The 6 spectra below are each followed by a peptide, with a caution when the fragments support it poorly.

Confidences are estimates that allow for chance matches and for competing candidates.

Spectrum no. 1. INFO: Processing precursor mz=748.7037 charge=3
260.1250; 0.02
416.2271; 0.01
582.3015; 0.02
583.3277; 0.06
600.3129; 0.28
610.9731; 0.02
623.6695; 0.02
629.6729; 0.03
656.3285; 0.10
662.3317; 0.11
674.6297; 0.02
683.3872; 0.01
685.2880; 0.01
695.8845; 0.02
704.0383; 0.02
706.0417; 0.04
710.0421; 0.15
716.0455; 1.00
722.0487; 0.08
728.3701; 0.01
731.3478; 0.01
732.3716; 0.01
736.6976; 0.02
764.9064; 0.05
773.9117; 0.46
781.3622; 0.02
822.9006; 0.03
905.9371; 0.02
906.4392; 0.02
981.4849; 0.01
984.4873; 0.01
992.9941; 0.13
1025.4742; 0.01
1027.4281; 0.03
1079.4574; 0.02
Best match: GNLELRPGATRPGASS[+79.9663]PSRPGS (very likely, 85%); anything else (long shot, 15%)
Bond coverage: 6 of 21
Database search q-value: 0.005
From protein: CDK5 regulatory subunit-associated protein 2 (Cdk5rap2, Q8K389)
Precursor neutral mass: 2243.089 Da
Peaks accounted for:
260.1250; 0.02 y3
416.2271; 0.01 y4
582.3015; 0.02 y6-H2O
583.3277; 0.06 b11²⁺
600.3129; 0.28 y6
610.9731; 0.02 none
623.6695; 0.02 none
629.6729; 0.03 none
656.3285; 0.10 none
662.3317; 0.11 none
674.6297; 0.02 none
683.3872; 0.01 b6
685.2880; 0.01 none
695.8845; 0.02 b14²⁺
704.0383; 0.02 none
706.0417; 0.04 none
710.0421; 0.15 none
716.0455; 1.00 parent-H3PO4³⁺
722.0487; 0.08 none
728.3701; 0.01 none
731.3478; 0.01 none
732.3716; 0.01 y16-H3PO4²⁺
736.6976; 0.02 none
764.9064; 0.05 none
773.9117; 0.46 b16-H3PO4²⁺
781.3622; 0.02 y16²⁺
822.9006; 0.03 b16²⁺
905.9371; 0.02 b18-H2O²⁺
906.4392; 0.02 b18-H2O²⁺+i
981.4849; 0.01 y11-H3PO4
984.4873; 0.01 b19-NH3²⁺
992.9941; 0.13 b19²⁺
1025.4742; 0.01 none
1027.4281; 0.03 none
1079.4574; 0.02 y11

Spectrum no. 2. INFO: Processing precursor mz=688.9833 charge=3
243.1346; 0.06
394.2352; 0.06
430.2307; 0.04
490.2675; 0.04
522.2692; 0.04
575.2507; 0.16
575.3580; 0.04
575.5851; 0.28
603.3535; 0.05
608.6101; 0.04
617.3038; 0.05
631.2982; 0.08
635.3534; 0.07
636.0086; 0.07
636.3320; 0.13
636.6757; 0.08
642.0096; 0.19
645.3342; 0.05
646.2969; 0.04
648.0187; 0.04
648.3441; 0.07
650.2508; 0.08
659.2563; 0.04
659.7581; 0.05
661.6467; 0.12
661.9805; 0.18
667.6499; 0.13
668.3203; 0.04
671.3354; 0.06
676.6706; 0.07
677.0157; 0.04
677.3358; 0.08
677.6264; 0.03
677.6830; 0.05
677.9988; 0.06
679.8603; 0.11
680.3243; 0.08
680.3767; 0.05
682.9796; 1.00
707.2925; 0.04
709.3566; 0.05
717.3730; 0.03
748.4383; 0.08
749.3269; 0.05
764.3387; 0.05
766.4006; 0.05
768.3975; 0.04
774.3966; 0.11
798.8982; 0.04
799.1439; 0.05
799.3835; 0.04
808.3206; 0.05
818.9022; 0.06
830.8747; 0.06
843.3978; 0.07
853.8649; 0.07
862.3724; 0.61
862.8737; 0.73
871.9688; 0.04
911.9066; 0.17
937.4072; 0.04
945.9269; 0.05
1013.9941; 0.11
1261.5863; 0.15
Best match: ELVPESQAYM[+15.9949]DLLAFER + a calcium ion in place of two protons (+37.947 Da) (site open) (toss-up, 40%); anything else (toss-up, 60%)
Precursor neutral mass: 2063.928 Da
Peaks accounted for:
243.1346; 0.06 b2
394.2352; 0.06 none
430.2307; 0.04 none
490.2675; 0.04 none
522.2692; 0.04 y4
575.2507; 0.16 y14³⁺
575.3580; 0.04 none
575.5851; 0.28 y14³⁺+i
603.3535; 0.05 none
608.6101; 0.04 none
617.3038; 0.05 none
631.2982; 0.08 none
635.3534; 0.07 y5
636.0086; 0.07 none
636.3320; 0.13 none
636.6757; 0.08 none
642.0096; 0.19 none
645.3342; 0.05 none
646.2969; 0.04 none
648.0187; 0.04 none
648.3441; 0.07 none
650.2508; 0.08 none
659.2563; 0.04 none
659.7581; 0.05 none
661.6467; 0.12 none
661.9805; 0.18 none
667.6499; 0.13 parent-CH4SO³⁺
668.3203; 0.04 none
671.3354; 0.06 none
676.6706; 0.07 none
677.0157; 0.04 none
677.3358; 0.08 none
677.6264; 0.03 none
677.6830; 0.05 none
677.9988; 0.06 none
679.8603; 0.11 none
680.3243; 0.08 none
680.3767; 0.05 none
682.9796; 1.00 parent-H2O³⁺
707.2925; 0.04 none
709.3566; 0.05 none
717.3730; 0.03 none
748.4383; 0.08 y6
749.3269; 0.05 y12²⁺
764.3387; 0.05 none
766.4006; 0.05 none
768.3975; 0.04 none
774.3966; 0.11 none
798.8982; 0.04 none
799.1439; 0.05 none
799.3835; 0.04 none
808.3206; 0.05 none
818.9022; 0.06 none
830.8747; 0.06 none
843.3978; 0.07 none
853.8649; 0.07 y14-NH3²⁺
862.3724; 0.61 y14²⁺
862.8737; 0.73 y14²⁺+i
871.9688; 0.04 none
911.9066; 0.17 y15²⁺
937.4072; 0.04 none
945.9269; 0.05 none
1013.9941; 0.11 none
1261.5863; 0.15 none

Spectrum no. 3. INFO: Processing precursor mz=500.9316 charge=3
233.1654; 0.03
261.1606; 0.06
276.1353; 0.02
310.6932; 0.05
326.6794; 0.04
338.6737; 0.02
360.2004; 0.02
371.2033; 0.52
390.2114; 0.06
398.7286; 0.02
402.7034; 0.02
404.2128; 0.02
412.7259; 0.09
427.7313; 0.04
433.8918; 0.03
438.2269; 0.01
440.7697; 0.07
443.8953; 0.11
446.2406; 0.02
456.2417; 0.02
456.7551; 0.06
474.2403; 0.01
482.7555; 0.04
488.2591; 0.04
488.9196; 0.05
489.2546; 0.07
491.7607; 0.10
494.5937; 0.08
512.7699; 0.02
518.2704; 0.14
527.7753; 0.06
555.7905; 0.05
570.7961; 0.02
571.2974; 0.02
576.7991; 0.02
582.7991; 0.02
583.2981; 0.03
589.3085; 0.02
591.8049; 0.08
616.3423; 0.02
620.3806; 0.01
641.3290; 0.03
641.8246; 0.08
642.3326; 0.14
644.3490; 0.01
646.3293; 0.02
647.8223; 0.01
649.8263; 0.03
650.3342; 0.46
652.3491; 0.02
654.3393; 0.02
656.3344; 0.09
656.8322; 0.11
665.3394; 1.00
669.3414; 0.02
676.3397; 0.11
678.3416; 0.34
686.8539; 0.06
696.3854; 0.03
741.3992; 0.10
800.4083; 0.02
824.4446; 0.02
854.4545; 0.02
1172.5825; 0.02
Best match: unassigned
Precursor neutral mass: 1499.773 Da

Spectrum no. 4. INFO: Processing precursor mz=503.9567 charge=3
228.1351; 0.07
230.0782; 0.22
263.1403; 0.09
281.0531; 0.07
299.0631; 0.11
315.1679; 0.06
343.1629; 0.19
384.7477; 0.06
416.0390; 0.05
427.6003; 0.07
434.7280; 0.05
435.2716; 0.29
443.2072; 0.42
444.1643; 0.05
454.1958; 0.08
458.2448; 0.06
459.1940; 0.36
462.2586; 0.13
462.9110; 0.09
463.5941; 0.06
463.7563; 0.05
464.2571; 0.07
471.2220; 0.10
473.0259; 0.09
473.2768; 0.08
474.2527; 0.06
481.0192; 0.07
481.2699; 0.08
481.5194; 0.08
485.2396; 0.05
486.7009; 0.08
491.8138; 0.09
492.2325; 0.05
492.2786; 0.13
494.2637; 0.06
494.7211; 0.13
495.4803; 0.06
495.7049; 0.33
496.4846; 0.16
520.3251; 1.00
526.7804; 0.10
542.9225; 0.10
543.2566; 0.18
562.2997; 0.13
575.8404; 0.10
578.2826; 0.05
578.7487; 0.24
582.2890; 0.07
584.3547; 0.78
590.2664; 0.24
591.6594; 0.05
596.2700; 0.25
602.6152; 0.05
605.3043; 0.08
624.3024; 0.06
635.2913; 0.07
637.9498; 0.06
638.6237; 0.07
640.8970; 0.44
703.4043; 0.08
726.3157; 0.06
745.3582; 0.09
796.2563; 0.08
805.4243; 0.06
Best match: DNIQGITK[+27.9949]PAIRR (very likely, 85%); anything else (long shot, 15%)
Bond coverage: 6 of 12
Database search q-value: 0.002
From protein: Histone H4 (H4c1, P62806)
Precursor neutral mass: 1508.848 Da
Peaks accounted for:
228.1351; 0.07 none
230.0782; 0.22 b2
263.1403; 0.09 none
281.0531; 0.07 none
299.0631; 0.11 none
315.1679; 0.06 a3
343.1629; 0.19 b3
384.7477; 0.06 y6²⁺
416.0390; 0.05 none
427.6003; 0.07 y11³⁺
434.7280; 0.05 none
435.2716; 0.29 y7²⁺
443.2072; 0.42 none
444.1643; 0.05 none
454.1958; 0.08 b4-NH3
458.2448; 0.06 none
459.1940; 0.36 none
462.2586; 0.13 none
462.9110; 0.09 none
463.5941; 0.06 none
463.7563; 0.05 none
464.2571; 0.07 none
471.2220; 0.10 b4
473.0259; 0.09 none
473.2768; 0.08 none
474.2527; 0.06 none
481.0192; 0.07 none
481.2699; 0.08 none
481.5194; 0.08 none
485.2396; 0.05 none
486.7009; 0.08 none
491.8138; 0.09 y8²⁺
492.2325; 0.05 none
492.2786; 0.13 none
494.2637; 0.06 none
494.7211; 0.13 none
495.4803; 0.06 none
495.7049; 0.33 none
496.4846; 0.16 none
520.3251; 1.00 y9²⁺
526.7804; 0.10 none
542.9225; 0.10 none
543.2566; 0.18 none
562.2997; 0.13 none
575.8404; 0.10 y10-NH3²⁺
578.2826; 0.05 none
578.7487; 0.24 none
582.2890; 0.07 none
584.3547; 0.78 y10²⁺
590.2664; 0.24 none
591.6594; 0.05 none
596.2700; 0.25 none
602.6152; 0.05 none
605.3043; 0.08 none
624.3024; 0.06 b6-NH3
635.2913; 0.07 none
637.9498; 0.06 none
638.6237; 0.07 none
640.8970; 0.44 y11²⁺
703.4043; 0.08 none
726.3157; 0.06 none
745.3582; 0.09 none
796.2563; 0.08 none
805.4243; 0.06 none

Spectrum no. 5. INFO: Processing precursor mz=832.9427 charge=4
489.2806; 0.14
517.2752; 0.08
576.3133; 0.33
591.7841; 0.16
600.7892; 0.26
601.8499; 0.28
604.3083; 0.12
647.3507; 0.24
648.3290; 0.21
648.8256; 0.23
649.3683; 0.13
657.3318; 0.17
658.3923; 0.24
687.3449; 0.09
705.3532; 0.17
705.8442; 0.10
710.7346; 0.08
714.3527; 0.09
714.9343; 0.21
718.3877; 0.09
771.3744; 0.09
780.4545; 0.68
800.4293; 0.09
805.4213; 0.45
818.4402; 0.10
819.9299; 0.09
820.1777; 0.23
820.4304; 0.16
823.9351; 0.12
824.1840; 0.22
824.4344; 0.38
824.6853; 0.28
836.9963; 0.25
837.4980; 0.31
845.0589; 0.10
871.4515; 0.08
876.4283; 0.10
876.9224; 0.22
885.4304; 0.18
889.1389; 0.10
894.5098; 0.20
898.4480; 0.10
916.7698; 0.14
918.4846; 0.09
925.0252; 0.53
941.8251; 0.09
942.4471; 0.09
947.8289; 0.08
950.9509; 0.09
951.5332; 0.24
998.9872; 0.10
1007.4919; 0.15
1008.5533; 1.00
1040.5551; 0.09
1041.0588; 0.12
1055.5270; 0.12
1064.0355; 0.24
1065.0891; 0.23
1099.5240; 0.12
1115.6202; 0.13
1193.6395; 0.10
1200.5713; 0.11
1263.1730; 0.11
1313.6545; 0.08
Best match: SIVHPSYNSNTLNNDIMLIK[+27.9949]LKSAASLNSR (toss-up, 60%); SIVHPSYNSNTLNNDIMLIKLK[+27.9949]SAASLNSR (long shot, 30%)
The peaks do not settle the modification site.
From protein: Serine protease 1 (PRSS1, P00760)
Precursor neutral mass: 3327.742 Da
Peaks accounted for for the leading candidate:
489.2806; 0.14 y4
517.2752; 0.08 none
576.3133; 0.33 y5
591.7841; 0.16 b11-H2O²⁺
600.7892; 0.26 b11²⁺
601.8499; 0.28 y11²⁺
604.3083; 0.12 none
647.3507; 0.24 y6
648.3290; 0.21 b12-H2O²⁺
648.8256; 0.23 b12-H2O²⁺+i
649.3683; 0.13 none
657.3318; 0.17 b12²⁺
658.3923; 0.24 y12²⁺
687.3449; 0.09 none
705.3532; 0.17 b13-H2O²⁺
705.8442; 0.10 b13-NH3²⁺
710.7346; 0.08 none
714.3527; 0.09 b13²⁺
714.9343; 0.21 y13²⁺
718.3877; 0.09 y7
771.3744; 0.09 b14²⁺
780.4545; 0.68 y14²⁺
800.4293; 0.09 none
805.4213; 0.45 y8
818.4402; 0.10 none
819.9299; 0.09 none
820.1777; 0.23 none
820.4304; 0.16 none
823.9351; 0.12 none
824.1840; 0.22 none
824.4344; 0.38 none
824.6853; 0.28 none
836.9963; 0.25 y15²⁺
837.4980; 0.31 y15²⁺+i
845.0589; 0.10 none
871.4515; 0.08 none
876.4283; 0.10 b16-H2O²⁺
876.9224; 0.22 b16-NH3²⁺
885.4304; 0.18 b16²⁺
889.1389; 0.10 none
894.5098; 0.20 y16²⁺
898.4480; 0.10 b8
916.7698; 0.14 none
918.4846; 0.09 b25³⁺
925.0252; 0.53 none
941.8251; 0.09 none
942.4471; 0.09 none
947.8289; 0.08 none
950.9509; 0.09 b17²⁺
951.5332; 0.24 y17²⁺
998.9872; 0.10 b18-NH3²⁺
1007.4919; 0.15 b18²⁺
1008.5533; 1.00 y18²⁺
1040.5551; 0.09 none
1041.0588; 0.12 none
1055.5270; 0.12 b19-NH3²⁺
1064.0355; 0.24 b19²⁺
1065.0891; 0.23 y19²⁺
1099.5240; 0.12 b10
1115.6202; 0.13 y20²⁺
1193.6395; 0.10 none
1200.5713; 0.11 b11
1263.1730; 0.11 none
1313.6545; 0.08 b12

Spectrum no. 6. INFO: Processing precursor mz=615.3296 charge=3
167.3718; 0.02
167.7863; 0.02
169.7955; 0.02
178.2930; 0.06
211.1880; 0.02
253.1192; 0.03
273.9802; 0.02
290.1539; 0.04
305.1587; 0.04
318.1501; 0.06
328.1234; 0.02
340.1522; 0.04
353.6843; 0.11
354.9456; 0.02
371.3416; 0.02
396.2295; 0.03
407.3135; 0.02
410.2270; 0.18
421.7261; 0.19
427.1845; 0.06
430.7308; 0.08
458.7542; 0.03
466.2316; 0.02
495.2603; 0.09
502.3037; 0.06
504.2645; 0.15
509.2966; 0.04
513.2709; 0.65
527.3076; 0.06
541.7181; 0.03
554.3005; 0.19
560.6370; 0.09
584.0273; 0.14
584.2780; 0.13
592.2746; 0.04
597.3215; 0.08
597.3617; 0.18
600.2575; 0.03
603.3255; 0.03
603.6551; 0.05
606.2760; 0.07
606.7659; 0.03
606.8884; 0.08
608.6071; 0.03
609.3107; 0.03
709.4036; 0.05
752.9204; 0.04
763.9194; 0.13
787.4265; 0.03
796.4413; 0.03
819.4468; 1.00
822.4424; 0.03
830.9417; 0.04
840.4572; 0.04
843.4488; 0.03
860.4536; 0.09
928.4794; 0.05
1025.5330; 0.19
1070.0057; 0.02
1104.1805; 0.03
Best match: M[+15.9949]GLPPPPIPPPPPLSSSF (very likely, 90%)
Bond coverage: 7 of 17
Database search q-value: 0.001
From protein: Cleavage and polyadenylation specificity factor subunit 7 (Cpsf7, Q8BTV2)
Precursor neutral mass: 1842.967 Da
Peaks accounted for:
167.3718; 0.02 none
167.7863; 0.02 none
169.7955; 0.02 none
178.2930; 0.06 none
211.1880; 0.02 none
253.1192; 0.03 y2
273.9802; 0.02 none
290.1539; 0.04 a3
305.1587; 0.04 none
318.1501; 0.06 b3
328.1234; 0.02 none
340.1522; 0.04 y3
353.6843; 0.11 none
354.9456; 0.02 none
371.3416; 0.02 none
396.2295; 0.03 none
407.3135; 0.02 none
410.2270; 0.18 none
421.7261; 0.19 none
427.1845; 0.06 y4
430.7308; 0.08 none
458.7542; 0.03 none
466.2316; 0.02 none
495.2603; 0.09 none
502.3037; 0.06 PPPPI internal
504.2645; 0.15 none
509.2966; 0.04 none
513.2709; 0.65 none
527.3076; 0.06 none
541.7181; 0.03 none
554.3005; 0.19 none
560.6370; 0.09 none
584.0273; 0.14 none
584.2780; 0.13 none
592.2746; 0.04 none
597.3215; 0.08 none
597.3617; 0.18 none
600.2575; 0.03 none
603.3255; 0.03 none
603.6551; 0.05 none
606.2760; 0.07 none
606.7659; 0.03 none
606.8884; 0.08 none
608.6071; 0.03 none
609.3107; 0.03 b6
709.4036; 0.05 none
752.9204; 0.04 none
763.9194; 0.13 none
787.4265; 0.03 none
796.4413; 0.03 none
819.4468; 1.00 b8
822.4424; 0.03 none
830.9417; 0.04 none
840.4572; 0.04 none
843.4488; 0.03 none
860.4536; 0.09 none
928.4794; 0.05 y9
1025.5330; 0.19 y10
1070.0057; 0.02 none
1104.1805; 0.03 none

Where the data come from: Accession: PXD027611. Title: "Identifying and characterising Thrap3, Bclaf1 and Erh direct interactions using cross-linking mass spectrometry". Organism: Mus musculus. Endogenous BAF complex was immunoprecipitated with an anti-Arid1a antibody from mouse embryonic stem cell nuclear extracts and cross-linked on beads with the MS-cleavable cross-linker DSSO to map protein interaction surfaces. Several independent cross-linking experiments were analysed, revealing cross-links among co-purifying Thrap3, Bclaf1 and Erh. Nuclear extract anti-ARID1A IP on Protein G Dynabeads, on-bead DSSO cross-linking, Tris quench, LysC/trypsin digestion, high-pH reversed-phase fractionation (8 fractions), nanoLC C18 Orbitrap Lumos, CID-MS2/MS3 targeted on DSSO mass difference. Recorded for this sample: strain: mouse embryonic stem cells; material: nuclear extract; treatment: DSSO cross-linking; extract: anti-ARID1A immunoprecipitation, high-pH reversed-phase fractionated. Digestion enzyme: trypsin. Mass spectrometer: Orbitrap Fusion Lumos. Fragmentation method: CID.